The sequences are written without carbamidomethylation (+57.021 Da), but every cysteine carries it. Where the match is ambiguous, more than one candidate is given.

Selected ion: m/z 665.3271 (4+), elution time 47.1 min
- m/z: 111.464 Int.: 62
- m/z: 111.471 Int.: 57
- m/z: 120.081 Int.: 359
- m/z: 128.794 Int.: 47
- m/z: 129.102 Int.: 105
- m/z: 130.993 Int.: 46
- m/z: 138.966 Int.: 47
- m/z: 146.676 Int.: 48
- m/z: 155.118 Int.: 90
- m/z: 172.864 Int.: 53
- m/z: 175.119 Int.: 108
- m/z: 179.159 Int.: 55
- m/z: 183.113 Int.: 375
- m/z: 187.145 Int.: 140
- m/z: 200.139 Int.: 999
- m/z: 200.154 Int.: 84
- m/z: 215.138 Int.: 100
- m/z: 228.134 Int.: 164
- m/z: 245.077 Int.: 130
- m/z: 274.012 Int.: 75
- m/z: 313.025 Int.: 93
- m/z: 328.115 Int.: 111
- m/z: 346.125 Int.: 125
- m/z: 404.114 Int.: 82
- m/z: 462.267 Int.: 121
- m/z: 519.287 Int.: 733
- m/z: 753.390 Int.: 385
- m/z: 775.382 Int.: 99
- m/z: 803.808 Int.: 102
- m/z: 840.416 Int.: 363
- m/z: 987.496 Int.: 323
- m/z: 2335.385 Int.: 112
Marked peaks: y1 +R at 175.119; y4 +SIS at 462.267; y5 +G at 519.287; y7 +SF at 753.390; y8 +S at 840.416; y9 +F at 987.496; b2 +NL at 228.134; a2 at 200.139; int TI-CO at 187.145; int TI at 215.138; int DE at 245.077; int DET-H2O at 328.115; int DET at 346.125; imm(F) at 120.081
Proposed sequence: NLDETINDEKLKEEFSSFGSISR
P(correct): 0.90
Molecular formula: C114H180N30O43 | Calculated mass: 2657.2821 Da | Precursor mass error: -1.0 ppm | Matched intensity: 72% | Bond coverage: 7 of 22 | From protein: Polyadenylate-binding protein 5 (PABPC5, Q96DU9) | Residues the ladder does not order: N1-L2, D3-E14, S17-F18, S20-S22

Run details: The origin of the sample is Homo sapiens. Peptides were generated by digestion with trypsin. Fragmentation | HCD.